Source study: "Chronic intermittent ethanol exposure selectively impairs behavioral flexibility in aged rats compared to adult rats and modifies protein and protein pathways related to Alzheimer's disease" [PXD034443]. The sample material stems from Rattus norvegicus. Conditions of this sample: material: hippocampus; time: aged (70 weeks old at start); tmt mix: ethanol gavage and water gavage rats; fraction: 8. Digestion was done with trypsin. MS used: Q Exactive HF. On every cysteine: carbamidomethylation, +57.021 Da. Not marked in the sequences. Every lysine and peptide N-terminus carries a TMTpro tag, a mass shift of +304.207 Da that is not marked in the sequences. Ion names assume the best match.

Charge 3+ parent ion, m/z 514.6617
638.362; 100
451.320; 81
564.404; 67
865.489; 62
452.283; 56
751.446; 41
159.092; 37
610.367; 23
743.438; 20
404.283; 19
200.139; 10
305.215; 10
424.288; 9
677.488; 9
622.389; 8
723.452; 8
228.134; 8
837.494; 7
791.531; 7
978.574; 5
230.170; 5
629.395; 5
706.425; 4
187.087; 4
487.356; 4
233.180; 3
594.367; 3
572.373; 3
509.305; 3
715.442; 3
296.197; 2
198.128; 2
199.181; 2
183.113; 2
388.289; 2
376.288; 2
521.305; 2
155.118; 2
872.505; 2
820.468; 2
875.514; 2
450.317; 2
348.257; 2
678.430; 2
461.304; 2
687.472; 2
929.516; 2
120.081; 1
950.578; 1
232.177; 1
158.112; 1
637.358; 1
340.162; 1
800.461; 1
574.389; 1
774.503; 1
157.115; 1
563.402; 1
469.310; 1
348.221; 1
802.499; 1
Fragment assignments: 451.320 -> y1 | 564.404 -> y2 | 677.488 -> y3 | 791.531 -> y4 | 452.283 -> b1 | 638.362 -> b2 | 751.446 -> b3 | 865.489 -> b4 | 978.574 -> b5 | 774.503 -> y4-NH3 | 424.288 -> a1 | 610.367 -> a2 | 723.452 -> a3 | 837.494 -> a4 | 950.578 -> a5 | 200.139 -> internal-IN-CO | 228.134 -> internal-IN | 120.081 -> immonium F | 159.092 -> immonium W | 305.215 -> cleaved tag
Likeliest peptide: FWINIIK 0.99
Modified residues: only the fixed ones; Molecular formula: C64[13C]14H122N12[15N]4O15; Theoretical neutral mass: 1540.9627 Da; Intensity explained: 81%; From protein: Plexin-B1 (Plxnb1, D3ZDX5); Residues: 1971-1977; Observed mass: 1540.963 Da; Residues whose order the peaks leave open: none